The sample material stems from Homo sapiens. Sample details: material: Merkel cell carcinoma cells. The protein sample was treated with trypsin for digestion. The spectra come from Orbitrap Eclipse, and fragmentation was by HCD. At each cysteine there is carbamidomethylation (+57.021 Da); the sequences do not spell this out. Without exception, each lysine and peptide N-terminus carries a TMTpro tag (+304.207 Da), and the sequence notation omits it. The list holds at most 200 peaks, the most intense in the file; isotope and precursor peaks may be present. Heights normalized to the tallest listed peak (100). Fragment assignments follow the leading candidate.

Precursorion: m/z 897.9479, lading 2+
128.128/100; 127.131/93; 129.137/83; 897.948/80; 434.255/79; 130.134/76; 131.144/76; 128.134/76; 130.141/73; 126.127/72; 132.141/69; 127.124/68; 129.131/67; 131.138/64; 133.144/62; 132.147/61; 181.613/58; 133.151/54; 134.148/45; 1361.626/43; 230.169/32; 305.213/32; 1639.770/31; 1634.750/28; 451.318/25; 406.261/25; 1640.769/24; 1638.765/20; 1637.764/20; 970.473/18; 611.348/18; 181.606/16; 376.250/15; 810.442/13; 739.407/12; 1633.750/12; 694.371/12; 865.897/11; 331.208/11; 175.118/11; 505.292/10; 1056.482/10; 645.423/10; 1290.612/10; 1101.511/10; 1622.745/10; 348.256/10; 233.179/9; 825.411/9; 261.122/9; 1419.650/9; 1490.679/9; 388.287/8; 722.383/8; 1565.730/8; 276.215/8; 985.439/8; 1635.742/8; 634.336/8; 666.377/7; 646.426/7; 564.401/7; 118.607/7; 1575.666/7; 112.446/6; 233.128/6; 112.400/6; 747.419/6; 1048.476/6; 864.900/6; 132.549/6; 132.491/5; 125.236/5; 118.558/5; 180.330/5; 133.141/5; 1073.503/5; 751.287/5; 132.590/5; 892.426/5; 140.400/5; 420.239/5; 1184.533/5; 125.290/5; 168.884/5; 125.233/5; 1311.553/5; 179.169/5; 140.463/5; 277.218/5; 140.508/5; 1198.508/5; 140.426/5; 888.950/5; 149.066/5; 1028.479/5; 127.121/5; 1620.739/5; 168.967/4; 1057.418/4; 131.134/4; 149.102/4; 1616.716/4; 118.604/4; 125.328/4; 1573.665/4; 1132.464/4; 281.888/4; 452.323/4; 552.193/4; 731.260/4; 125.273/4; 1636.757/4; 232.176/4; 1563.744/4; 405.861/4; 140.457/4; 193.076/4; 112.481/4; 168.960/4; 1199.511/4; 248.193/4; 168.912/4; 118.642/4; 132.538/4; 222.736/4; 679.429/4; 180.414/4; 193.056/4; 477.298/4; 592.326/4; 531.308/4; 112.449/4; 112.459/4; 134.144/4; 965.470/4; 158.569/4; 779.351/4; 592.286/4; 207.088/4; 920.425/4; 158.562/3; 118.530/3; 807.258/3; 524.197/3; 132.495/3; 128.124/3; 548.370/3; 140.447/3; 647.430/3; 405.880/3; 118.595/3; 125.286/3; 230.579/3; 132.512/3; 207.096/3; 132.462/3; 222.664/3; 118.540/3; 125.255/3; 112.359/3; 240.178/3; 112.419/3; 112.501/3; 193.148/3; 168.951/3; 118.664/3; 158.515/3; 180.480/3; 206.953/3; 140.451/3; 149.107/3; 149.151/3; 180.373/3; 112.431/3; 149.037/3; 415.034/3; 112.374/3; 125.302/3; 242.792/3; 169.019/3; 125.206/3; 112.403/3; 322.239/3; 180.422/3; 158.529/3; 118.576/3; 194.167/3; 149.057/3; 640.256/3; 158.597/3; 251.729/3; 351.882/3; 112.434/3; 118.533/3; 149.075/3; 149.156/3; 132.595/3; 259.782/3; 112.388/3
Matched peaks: 451.318 y1 +K | 611.348 y2 +C | 739.407 y3 +Q | 810.442 y4 +A | 970.473 y5 +C | 1101.511 y6 +M | 1361.626 y8 +PY | 434.255 b1 +E | 531.308 b2 +P | 694.371 b3 +Y | 825.411 b4 +M | 985.439 b5 +C | 1056.482 b6 +A | 1184.533 b7 +Q | 722.383 y3-17 | 406.261 a1 | 666.377 a3 | 1028.479 a6 | 897.948 p^2 | 552.193 int. PYMC | 751.287 int. PYMCAQ | 305.213 whole tag | 126.127 reporter | 127.121 reporter | 127.124 reporter | 127.131 reporter | 128.124 reporter | 128.128 reporter | 128.134 reporter | 129.131 reporter | 129.137 reporter | 130.134 reporter | 130.141 reporter | 131.134 reporter | 131.138 reporter | 131.144 reporter | 132.141 reporter | 132.147 reporter | 133.141 reporter | 133.144 reporter | 133.151 reporter | 134.144 reporter | 134.148 reporter | 452.323 y1 M+1
Likeliest peptide: EPYMCAQCK (confidence 90%)
PTMs: only the fixed ones
Chemical formula: C64[13C]14H125N15[15N]4O22S3
Monoisotopic mass: 1793.8760 Da
Precursor error: +2.9 ppm
Intensity explained: 63%
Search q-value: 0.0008
Organism: Homo sapiens
Neutral mass: 1793.881 Da
Order not fixed by the main ion series: none